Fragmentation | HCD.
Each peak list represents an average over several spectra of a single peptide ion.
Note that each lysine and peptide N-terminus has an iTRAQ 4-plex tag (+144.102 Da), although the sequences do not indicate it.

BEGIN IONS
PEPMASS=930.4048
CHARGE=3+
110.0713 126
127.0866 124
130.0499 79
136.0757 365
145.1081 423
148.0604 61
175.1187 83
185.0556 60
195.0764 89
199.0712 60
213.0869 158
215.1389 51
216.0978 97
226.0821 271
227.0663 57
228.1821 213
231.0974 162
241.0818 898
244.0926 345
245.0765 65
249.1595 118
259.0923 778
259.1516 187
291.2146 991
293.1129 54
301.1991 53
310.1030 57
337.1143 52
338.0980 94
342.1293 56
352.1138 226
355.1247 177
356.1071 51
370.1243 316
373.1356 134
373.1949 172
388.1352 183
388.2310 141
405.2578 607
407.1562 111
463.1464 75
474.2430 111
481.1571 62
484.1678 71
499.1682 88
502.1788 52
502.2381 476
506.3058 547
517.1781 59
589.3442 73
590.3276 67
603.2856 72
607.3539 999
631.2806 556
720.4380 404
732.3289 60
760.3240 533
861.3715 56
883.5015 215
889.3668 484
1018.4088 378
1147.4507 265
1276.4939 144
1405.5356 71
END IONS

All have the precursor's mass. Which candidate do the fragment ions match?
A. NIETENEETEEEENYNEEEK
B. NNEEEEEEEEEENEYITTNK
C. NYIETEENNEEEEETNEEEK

The answer is B.

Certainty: firm
Marked peaks: 291.2146 y1; 405.2578 y2; 506.3058 y3; 607.3539 y4; 720.4380 y5; 883.5015 y6; 259.1516 b1; 373.1949 b2; 502.2381 b3; 631.2806 b4; 760.3240 b5; 889.3668 b6; 1018.4088 b7; 1147.4507 b8; 1276.4939 b9; 1405.5356 b10; 388.2310 y2-NH3; 589.3442 y4-H2O; 590.3276 y4-NH3; 474.2430 a3; 603.2856 a4; 732.3289 a5; 861.3715 a6; 215.1389 int. IT; 216.0978 int. TN; 226.0821 int. NE-H2O; 231.0974 int. EE-CO; 241.0818 int. EE-H2O; 244.0926 int. NE; 259.0923 int. EE; 293.1129 int. EY; 355.1247 int. NEE-H2O; 370.1243 int. EEE-H2O; 373.1356 int. NEE; 388.1352 int. EEE; 407.1562 int. NEY; 502.1788 int. NEEE; 517.1781 int. EEEE; 136.0757 immonium Y; 145.1081 cleaved tag